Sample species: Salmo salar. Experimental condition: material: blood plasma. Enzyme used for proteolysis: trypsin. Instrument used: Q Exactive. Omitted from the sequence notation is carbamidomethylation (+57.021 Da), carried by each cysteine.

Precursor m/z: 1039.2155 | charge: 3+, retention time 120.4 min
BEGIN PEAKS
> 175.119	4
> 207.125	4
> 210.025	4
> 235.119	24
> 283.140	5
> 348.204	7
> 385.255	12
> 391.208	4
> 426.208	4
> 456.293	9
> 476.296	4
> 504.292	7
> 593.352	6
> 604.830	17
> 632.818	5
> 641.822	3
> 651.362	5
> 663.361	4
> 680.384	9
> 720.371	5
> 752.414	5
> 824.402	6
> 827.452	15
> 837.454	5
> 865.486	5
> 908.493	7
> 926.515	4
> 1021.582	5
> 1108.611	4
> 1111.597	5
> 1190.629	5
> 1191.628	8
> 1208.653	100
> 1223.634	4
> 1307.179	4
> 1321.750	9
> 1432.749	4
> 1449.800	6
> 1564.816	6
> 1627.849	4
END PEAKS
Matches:
- GVPHLFSVALSDNTLDQLPANVFSHAPLR | high, 99%
Modified residues: none | Chemical formula: C141H219N39O41 | Precursor error: -0.1 ppm | Bonds covered: 20 of 28 | Precursor neutral mass: 3114.625 Da | Order taken from the database: G1-H4, S7-V8, N13-L15, A20-N21, P27-L28
Identified fragments: 175.119 (y1), 207.125 (internal-PH-CO), 235.119 (internal-PH), 283.140 (internal-PAN), 348.204 (internal-PHL), 385.255 (y3), 391.208 (b4), 456.293 (y4), 476.296 (a5), 504.292 (b5), 593.352 (y5), 604.830 (y11++), 651.362 (b6), 663.361 (y6-NH3), 680.384 (y6), 827.452 (y7), 837.454 (b8), 908.493 (b9), 926.515 (y8), 1021.582 (b10), 1108.611 (b11), 1111.597 (y10), 1190.629 (y11-H2O), 1191.628 (y11-NH3), 1208.653 (y11), 1223.634 (b12), 1321.750 (y12), 1449.800 (y13), 1564.816 (y14)